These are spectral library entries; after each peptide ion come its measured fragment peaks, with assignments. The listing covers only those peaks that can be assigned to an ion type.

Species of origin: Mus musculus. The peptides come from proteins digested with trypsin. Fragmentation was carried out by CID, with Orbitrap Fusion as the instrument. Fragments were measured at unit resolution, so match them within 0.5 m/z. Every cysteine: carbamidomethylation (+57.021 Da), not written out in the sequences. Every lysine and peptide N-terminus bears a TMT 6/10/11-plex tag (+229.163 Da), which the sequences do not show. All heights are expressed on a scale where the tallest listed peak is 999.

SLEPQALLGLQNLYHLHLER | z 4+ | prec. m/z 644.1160
(392.99,115) <b5²⁺>
(428.53,359) <b6²⁺>
(484.41,28) <y7²⁺>
(559.51,162) <b3>
(560.55,28) <b3 13C>
(662.23,57) <y10²⁺>
(672.86,150) <y17³⁺>
(718.76,119) <y11²⁺>
(747.31,999) <y12²⁺ or b12²⁺>
(784.58,33) <b5>
(785.60,13) <b5 13C>
(803.85,476) <y13²⁺>
(855.62,135) <b6>
(856.61,35) <b6 13C>
(860.36,175) <y14²⁺>
(895.88,183) <y15²⁺>
(968.68,50) <b7>
(969.73,19) <b7 13C>
P(correct): 99%

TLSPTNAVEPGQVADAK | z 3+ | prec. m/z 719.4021
(376.34,125) <y1>
(444.50,29) <b2>
(447.51,88) <y2>
(457.96,127) <b7²⁺>
(507.35,283) <b8²⁺>
(507.99,999) <y8²⁺>
(562.44,75) <y3>
(563.40,32) <y3 13C>
(572.15,240) <b9²⁺>
(616.45,61) <y4-NH3>
(621.98,65) <y10²⁺>
(633.48,271) <y4>
(634.31,58) <y4 13C>
(732.60,144) <y5>
(762.49,495) <b13²⁺>
(891.02,122) <b16²⁺>
(914.58,29) <b7>
(917.55,29) <y7>
(1013.61,111) <b8>
(1014.71,380) <y8>
(1142.82,631) <b9>
(1239.82,28) <b10>
P(correct): 99%